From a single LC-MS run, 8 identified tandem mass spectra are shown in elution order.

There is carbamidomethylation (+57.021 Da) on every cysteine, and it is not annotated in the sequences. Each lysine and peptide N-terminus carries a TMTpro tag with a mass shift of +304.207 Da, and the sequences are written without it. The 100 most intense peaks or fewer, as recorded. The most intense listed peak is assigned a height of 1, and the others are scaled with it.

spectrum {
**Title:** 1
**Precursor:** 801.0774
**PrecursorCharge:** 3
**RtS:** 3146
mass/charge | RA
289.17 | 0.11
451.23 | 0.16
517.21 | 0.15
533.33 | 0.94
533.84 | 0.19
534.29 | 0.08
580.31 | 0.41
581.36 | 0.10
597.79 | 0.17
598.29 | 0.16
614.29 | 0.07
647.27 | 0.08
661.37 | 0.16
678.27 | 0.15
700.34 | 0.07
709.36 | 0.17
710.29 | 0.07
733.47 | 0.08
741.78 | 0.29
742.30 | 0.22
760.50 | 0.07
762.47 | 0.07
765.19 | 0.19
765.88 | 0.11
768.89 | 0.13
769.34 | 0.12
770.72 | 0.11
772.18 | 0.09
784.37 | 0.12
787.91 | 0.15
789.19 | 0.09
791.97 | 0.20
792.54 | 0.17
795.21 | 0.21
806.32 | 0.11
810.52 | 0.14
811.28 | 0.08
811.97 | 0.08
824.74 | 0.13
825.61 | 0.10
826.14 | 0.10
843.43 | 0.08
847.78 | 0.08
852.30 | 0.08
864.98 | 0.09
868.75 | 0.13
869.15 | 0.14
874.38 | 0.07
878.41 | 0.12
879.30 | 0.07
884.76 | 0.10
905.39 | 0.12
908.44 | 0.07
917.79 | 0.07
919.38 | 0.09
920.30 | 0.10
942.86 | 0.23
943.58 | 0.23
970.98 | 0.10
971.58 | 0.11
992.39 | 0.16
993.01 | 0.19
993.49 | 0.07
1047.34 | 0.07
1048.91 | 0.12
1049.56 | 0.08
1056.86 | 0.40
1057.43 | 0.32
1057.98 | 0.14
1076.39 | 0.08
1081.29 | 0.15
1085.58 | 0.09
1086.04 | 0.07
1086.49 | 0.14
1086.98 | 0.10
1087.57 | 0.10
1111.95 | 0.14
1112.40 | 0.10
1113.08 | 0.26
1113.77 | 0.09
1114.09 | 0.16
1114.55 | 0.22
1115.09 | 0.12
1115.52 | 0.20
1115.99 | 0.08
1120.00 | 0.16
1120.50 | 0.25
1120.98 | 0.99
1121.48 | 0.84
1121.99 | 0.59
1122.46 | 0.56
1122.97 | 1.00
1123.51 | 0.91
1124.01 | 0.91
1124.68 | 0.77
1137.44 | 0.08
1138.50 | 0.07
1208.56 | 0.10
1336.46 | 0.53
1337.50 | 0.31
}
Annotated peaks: 289.17 (y2), 517.21 (y4), 806.32 (y6), 919.38 (y7), 1047.34 (y8), 1336.46 (y10), 970.98 (y13++), 533.33 (b5++), 878.41 (b10++), 1056.86 (b13++), 795.21 (p-H2O+++), 1337.50 (y10 isotope)
Ranking:
* GVKGDECQLCEVENR [high, 99%]
Calculated monoisotopic mass: 2400.2023 Da | Bonds covered: 8 of 14 | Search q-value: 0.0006

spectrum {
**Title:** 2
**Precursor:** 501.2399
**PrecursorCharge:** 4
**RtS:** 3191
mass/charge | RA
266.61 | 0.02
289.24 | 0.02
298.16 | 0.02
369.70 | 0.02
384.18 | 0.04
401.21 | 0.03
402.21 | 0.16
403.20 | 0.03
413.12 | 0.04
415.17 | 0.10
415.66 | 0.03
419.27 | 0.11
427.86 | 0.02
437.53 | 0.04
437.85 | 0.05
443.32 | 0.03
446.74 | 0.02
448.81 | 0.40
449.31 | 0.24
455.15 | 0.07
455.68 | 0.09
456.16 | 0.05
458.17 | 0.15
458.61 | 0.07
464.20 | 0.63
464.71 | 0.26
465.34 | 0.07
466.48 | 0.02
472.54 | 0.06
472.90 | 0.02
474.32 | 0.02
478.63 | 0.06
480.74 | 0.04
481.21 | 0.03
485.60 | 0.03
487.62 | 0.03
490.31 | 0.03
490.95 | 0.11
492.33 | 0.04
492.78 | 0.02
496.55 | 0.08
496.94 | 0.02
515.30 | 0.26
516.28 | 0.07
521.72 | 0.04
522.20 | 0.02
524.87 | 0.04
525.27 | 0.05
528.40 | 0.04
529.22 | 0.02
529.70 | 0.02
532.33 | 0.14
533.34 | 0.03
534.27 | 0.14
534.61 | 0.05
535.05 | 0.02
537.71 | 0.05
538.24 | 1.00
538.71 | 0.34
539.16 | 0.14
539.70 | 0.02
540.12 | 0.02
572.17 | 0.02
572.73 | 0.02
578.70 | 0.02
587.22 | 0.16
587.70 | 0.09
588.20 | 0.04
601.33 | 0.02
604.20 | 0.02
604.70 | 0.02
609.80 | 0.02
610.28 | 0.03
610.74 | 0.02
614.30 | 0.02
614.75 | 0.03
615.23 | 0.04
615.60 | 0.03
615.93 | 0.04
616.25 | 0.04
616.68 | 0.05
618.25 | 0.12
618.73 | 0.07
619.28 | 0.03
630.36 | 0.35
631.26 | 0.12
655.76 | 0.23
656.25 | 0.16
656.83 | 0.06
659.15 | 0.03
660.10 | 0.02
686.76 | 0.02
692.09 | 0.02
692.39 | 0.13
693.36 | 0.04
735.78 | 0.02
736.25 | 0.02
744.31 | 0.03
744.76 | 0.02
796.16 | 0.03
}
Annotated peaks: 289.24 (y2), 402.21 (y3), 515.30 (y4), 630.36 (y5), 464.20 (y7++), 587.22 (y9++), 655.76 (y10++), 419.27 (b1), 532.33 (b2), 692.39 (b3), 415.17 (b4++), 538.24 (b6++), 618.25 (b7++), 534.27 (b10+++), 403.20 (y3 isotope), 516.28 (y4 isotope), 533.34 (b2 isotope), 631.26 (y5 isotope), 693.36 (b3 isotope)
Ranking:
* NLCHMDCHDLLNR [high, 99%]
Calculated monoisotopic mass: 2000.9304 Da | Bonds covered: 10 of 12 | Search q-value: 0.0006

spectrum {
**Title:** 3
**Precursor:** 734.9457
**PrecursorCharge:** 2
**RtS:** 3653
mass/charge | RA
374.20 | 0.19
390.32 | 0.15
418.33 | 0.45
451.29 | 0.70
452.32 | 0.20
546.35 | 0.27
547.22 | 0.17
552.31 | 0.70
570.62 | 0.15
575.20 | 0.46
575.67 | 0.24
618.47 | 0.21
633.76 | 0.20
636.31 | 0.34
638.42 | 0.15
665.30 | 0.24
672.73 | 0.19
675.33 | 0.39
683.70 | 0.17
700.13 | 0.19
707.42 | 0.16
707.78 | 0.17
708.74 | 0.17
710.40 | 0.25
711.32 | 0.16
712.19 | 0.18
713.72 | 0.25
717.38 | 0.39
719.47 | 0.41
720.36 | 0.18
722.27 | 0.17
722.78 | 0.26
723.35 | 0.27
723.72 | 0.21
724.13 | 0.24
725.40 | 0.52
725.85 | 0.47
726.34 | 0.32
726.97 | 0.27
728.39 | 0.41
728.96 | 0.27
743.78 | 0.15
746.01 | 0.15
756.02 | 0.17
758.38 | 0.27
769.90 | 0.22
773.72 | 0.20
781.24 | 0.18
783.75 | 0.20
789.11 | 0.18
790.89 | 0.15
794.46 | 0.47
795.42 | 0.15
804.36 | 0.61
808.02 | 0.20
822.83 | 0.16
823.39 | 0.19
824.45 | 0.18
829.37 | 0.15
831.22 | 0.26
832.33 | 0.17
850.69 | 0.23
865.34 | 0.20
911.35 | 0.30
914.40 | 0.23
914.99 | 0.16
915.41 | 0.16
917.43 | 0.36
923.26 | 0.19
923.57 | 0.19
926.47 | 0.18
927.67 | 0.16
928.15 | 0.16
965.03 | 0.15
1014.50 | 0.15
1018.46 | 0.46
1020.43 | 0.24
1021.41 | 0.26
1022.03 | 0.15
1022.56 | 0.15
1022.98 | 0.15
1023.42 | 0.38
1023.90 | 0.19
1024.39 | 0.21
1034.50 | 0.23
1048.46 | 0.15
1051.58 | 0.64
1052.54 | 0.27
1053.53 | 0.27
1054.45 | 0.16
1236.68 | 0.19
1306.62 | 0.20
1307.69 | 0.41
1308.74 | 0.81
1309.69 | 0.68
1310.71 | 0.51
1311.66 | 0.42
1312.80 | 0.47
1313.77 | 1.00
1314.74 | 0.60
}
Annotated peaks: 451.29 (y1), 552.31 (y2), 665.30 (y3), 794.46 (y4), 923.57 (y5), 1051.58 (y6), 418.33 (b1), 546.35 (b2), 675.33 (b3), 804.36 (b4), 917.43 (b5), 1018.46 (b6), 1034.50 (y6-NH3), 390.32 (a1), 725.85 (p-H2O++), 452.32 (y1 isotope), 795.42 (y4 isotope), 1052.54 (y6 isotope)
Ranking:
* LQEEITK [high, 98%]
Calculated monoisotopic mass: 1467.8794 Da | Bonds covered: 6 of 6 | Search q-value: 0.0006

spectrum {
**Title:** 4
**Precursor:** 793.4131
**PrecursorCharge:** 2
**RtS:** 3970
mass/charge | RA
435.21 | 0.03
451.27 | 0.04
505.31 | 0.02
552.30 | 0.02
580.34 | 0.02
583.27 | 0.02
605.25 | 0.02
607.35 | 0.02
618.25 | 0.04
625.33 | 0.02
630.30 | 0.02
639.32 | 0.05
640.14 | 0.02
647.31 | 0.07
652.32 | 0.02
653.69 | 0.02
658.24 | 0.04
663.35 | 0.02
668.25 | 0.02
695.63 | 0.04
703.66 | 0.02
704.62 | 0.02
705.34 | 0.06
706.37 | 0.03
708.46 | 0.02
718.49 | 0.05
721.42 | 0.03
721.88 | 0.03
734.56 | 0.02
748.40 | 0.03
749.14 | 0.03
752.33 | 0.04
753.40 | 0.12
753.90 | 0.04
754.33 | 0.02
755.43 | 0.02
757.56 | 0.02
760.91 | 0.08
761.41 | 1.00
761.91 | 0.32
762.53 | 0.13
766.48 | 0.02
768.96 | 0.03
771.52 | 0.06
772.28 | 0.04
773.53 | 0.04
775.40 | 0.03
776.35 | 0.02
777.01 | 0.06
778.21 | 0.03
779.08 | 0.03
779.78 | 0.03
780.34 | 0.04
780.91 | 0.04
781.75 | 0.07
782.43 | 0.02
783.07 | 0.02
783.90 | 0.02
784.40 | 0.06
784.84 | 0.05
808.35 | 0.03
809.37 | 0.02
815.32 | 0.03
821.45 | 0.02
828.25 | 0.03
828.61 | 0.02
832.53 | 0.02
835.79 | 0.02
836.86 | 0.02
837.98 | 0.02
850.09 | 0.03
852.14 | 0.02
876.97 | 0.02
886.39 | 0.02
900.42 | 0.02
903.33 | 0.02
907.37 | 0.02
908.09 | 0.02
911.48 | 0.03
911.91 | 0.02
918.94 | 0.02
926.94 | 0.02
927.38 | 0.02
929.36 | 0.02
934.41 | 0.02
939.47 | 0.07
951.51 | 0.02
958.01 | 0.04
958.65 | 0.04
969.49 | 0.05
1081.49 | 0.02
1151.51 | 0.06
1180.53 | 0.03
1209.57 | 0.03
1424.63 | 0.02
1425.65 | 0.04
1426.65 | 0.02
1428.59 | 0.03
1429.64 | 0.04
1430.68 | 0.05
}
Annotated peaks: 435.21 (y3), 647.31 (y5), 934.41 (y8), 1081.49 (y9), 1180.53 (y10), 505.31 (b2), 652.32 (b3), 939.47 (b6), 1151.51 (b8), 630.30 (y5-NH3)
Ranking:
* TVFGTEPDM[+15.9949]IR [fairly high, 90%]
Calculated monoisotopic mass: 1584.8142 Da | Bonds covered: 5 of 10 | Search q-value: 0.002

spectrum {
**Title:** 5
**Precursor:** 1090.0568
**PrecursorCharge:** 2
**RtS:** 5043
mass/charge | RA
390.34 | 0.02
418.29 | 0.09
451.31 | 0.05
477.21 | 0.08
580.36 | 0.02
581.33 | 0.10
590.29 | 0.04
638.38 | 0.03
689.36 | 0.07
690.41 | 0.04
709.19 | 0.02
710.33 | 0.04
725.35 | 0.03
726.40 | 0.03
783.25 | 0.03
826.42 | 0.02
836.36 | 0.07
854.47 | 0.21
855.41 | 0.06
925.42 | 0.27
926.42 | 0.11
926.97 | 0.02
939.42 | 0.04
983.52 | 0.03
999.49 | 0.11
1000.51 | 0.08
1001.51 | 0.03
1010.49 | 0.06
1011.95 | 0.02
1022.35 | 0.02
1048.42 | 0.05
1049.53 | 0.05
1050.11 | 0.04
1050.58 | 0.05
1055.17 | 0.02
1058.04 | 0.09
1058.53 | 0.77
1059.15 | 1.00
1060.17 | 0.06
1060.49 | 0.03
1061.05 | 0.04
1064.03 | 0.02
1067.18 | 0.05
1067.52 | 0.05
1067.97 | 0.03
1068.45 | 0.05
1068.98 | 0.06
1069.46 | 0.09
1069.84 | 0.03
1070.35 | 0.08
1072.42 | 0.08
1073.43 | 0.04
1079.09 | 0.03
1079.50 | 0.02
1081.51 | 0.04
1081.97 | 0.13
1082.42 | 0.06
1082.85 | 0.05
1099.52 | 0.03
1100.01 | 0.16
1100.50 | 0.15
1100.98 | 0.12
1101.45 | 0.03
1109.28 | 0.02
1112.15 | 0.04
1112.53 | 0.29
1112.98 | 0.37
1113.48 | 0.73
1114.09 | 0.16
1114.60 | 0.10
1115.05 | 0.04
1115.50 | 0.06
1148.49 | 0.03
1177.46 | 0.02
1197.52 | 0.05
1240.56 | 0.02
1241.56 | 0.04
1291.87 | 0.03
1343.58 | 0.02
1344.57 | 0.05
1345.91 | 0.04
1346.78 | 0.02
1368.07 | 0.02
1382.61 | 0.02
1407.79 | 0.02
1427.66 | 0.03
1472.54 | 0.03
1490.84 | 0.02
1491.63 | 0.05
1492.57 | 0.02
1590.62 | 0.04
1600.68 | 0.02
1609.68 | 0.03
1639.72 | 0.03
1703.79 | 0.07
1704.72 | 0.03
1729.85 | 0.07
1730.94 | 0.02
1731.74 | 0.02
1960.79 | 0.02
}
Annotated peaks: 451.31 (y1), 580.36 (y2), 709.19 (y3), 939.42 (y5), 1010.49 (y6), 1067.52 (y7), 1343.58 (y9), 477.21 (b2), 590.29 (b3), 689.36 (b4), 836.36 (b5), 983.52 (b6), 1112.53 (b7), 1240.56 (b9), 1049.53 (y7-H2O), 1081.97 (p-NH3++)
Ranking:
* GDIVM[+15.9949]FEGATEEEK [fairly high, 90%]
Calculated monoisotopic mass: 2178.1011 Da | Bonds covered: 11 of 13 | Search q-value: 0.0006

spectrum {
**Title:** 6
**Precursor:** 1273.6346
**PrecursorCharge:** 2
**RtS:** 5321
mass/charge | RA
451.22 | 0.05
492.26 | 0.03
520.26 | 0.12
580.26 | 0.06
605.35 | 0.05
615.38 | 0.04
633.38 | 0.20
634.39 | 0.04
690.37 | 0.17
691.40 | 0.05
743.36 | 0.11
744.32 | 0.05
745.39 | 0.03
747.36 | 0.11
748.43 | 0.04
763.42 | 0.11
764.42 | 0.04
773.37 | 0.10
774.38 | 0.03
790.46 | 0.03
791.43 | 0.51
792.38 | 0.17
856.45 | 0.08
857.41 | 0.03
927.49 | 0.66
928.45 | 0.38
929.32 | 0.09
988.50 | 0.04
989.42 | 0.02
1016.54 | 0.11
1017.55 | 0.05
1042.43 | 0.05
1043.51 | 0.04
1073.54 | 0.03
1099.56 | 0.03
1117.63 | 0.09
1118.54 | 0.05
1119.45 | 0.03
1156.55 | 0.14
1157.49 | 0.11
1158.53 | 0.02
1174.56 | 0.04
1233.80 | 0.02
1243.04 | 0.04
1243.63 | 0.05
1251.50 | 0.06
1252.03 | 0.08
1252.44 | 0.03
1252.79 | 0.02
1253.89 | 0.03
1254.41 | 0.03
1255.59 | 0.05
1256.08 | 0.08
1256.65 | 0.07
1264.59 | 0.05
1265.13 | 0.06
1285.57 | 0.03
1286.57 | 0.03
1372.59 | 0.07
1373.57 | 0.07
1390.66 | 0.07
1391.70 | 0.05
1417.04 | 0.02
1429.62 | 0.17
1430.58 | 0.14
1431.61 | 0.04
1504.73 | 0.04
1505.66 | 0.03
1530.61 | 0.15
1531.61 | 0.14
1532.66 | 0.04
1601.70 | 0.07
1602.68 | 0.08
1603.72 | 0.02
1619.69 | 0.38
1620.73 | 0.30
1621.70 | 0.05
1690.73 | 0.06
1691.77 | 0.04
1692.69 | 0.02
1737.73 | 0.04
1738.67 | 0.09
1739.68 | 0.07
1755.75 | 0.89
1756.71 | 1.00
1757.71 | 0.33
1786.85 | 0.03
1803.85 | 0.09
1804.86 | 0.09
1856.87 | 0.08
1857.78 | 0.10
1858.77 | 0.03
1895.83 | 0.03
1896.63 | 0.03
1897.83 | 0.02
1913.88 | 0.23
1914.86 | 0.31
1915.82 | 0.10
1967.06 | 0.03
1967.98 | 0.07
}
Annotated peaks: 451.22 (y3), 580.26 (y4), 743.36 (y5), 856.45 (y6), 927.49 (y7), 1042.43 (y8), 1156.55 (y9), 1285.57 (y10), 1429.62 (y12), 1530.61 (y13), 1755.75 (y15), 1856.87 (y16), 1913.88 (y17), 520.26 (b3), 633.38 (b4), 690.37 (b5), 791.43 (b6), 1016.54 (b8), 1117.63 (b9), 1174.56 (b10), 1390.66 (b12), 1504.73 (b13), 1619.69 (b14), 1690.73 (b15), 1803.85 (b16), 1967.06 (b17), 1737.73 (y15-H2O), 1738.67 (y15-NH3), 1895.83 (y17-H2O), 615.38 (b4-H2O), 773.37 (b6-H2O), 1099.56 (b9-H2O), 1243.63 (b11-H2O), 1601.70 (b14-H2O), 1602.68 (b14-NH3), 1786.85 (b16-NH3), 492.26 (a3), 605.35 (a4), 763.42 (a6), 988.50 (a8), 1264.59 (p-H2O++), 634.39 (b4 isotope), 691.40 (b5 isotope), 744.32 (y5 isotope), 792.38 (b6 isotope), 857.41 (y6 isotope), 928.45 (y7 isotope), 1017.55 (b8 isotope), 1043.51 (y8 isotope), 1118.54 (b9 isotope), 1157.49 (y9 isotope), 1286.57 (y10 isotope), 1391.70 (b12 isotope), 1430.58 (y12 isotope), 1505.66 (b13 isotope), 1531.61 (y13 isotope), 1603.72 (b14-NH3 isotope), 1620.73 (b14 isotope), 1691.77 (b15 isotope), 1739.68 (y15-NH3 isotope), 1756.71 (y15 isotope), 1804.86 (b16 isotope), 1857.78 (y16 isotope), 1896.63 (y17-H2O isotope), 1914.86 (y17 isotope)
Ranking:
* GGTLGTPQTGSENDALYEYLR [high, 99%]
Calculated monoisotopic mass: 2545.2621 Da | Bonds covered: 15 of 20 | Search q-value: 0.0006

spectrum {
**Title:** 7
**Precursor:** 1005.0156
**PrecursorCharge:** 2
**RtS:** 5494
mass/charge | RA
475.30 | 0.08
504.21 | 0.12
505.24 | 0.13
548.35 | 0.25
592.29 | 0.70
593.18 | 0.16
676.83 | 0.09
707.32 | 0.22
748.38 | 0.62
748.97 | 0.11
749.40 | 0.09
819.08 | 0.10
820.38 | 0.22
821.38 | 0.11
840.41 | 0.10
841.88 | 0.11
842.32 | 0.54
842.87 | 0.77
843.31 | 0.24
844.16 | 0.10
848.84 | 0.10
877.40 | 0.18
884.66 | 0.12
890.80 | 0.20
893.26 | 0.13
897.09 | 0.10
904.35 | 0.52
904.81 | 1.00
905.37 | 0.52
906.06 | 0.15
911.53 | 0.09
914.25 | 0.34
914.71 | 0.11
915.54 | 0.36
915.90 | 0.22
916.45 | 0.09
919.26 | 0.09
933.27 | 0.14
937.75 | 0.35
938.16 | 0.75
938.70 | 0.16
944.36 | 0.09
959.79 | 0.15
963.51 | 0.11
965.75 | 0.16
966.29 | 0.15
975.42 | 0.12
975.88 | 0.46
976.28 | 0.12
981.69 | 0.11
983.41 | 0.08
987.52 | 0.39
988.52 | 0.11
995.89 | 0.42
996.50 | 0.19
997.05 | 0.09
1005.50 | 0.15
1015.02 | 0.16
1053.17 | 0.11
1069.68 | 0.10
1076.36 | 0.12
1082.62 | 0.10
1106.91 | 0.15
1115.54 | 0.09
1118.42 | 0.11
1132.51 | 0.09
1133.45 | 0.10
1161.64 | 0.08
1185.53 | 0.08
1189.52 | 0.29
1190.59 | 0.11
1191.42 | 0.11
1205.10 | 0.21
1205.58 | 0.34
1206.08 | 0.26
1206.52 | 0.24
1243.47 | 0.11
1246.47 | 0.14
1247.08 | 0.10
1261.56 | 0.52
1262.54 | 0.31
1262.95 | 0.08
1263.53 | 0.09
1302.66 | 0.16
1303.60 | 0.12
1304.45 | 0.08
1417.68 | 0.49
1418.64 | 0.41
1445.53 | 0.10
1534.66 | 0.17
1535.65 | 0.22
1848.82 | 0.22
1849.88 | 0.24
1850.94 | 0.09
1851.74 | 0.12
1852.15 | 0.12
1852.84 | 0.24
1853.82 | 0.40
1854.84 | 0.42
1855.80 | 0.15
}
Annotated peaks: 592.29 (y5), 707.32 (y6), 820.38 (y7), 1132.51 (y10), 1261.56 (y11), 1534.66 (y14), 475.30 (b2), 748.38 (b5), 877.40 (b6), 1189.52 (b9), 1302.66 (b10), 1417.68 (b11), 1115.54 (y10-NH3), 987.52 (b7-H2O), 504.21 (a3), 995.89 (p-H2O++), 593.18 (y5 isotope), 821.38 (y7 isotope), 1190.59 (b9 isotope), 1262.54 (y11 isotope), 1303.60 (b10 isotope), 1418.64 (b11 isotope)
Ranking:
* GIGTDEQAIIDCLGSR [fairly high, 90%]
Calculated monoisotopic mass: 2008.0220 Da | Bonds covered: 6 of 15 | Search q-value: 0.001

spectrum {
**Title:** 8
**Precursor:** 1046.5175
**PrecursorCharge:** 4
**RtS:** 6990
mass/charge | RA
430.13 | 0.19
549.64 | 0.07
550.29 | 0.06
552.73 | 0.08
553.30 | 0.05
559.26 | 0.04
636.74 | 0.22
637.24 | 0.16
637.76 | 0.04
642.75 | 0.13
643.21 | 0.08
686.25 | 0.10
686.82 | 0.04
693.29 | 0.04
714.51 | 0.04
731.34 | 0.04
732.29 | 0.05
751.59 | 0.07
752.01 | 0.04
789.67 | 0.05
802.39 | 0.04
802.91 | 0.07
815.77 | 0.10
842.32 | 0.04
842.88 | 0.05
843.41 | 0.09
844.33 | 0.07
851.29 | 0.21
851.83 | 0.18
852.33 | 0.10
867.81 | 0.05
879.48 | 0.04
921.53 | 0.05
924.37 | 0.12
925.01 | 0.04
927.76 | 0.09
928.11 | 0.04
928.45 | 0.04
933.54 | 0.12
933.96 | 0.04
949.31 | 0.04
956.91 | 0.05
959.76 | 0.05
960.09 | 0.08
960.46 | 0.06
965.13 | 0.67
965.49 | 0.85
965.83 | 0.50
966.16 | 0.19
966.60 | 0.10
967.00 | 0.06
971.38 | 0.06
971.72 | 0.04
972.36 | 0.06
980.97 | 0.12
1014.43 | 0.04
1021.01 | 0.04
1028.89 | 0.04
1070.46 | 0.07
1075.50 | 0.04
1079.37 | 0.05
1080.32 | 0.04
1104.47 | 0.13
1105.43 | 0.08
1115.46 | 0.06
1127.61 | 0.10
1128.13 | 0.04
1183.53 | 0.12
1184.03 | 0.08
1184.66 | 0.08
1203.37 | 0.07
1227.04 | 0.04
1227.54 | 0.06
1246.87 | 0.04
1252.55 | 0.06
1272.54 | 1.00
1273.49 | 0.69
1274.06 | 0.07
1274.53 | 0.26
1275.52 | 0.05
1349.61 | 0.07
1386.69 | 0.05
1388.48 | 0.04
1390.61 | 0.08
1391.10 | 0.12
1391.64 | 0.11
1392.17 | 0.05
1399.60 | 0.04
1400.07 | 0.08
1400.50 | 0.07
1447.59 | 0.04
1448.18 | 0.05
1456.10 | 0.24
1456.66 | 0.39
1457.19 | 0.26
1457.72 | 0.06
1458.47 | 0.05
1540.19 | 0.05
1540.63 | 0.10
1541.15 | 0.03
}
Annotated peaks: 430.13 (y4), 559.26 (y5), 731.34 (y7), 1104.47 (y10), 1272.54 (y12), 636.74 (y12++), 965.49 (y18++), 642.75 (b8++), 686.25 (b9++), 815.77 (b12++), 851.29 (b13++), 1183.53 (b19++), 1227.04 (b20++), 1399.60 (b23++), 1456.66 (b24++), 1540.63 (b26++), 1391.10 (b23-NH3++ or b23-H2O++), 1105.43 (y10 isotope), 1273.49 (y12 isotope)
Ranking:
* LHDNENAWSGDSAPVELILSDETLPAPEFTAEPASR [high, 99%]
Calculated monoisotopic mass: 4182.0354 Da | Bonds covered: 13 of 35 | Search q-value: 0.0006

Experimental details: The sample is from Macaca mulatta. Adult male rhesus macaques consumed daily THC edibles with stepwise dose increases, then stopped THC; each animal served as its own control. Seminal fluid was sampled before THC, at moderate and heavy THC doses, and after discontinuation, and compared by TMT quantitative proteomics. Seminal fluid proteins digested on S-Trap micro with trypsin, labelled with TMTpro 18-plex in two plexes with pooled references; 2D reversed-phase fractionation (20 fractions), 140-min LC, Orbitrap Fusion SPS-MS3. Conditions of this sample: run type: fraction series; material: seminal fluid; mixed conditions: pre-THC, moderate THC, heavy THC and post-discontinuation samples plus pooled reference. Proteolytic enzyme: trypsin. The measurements were made on Orbitrap Fusion. Fragment m/z values are accurate only to about 0.5.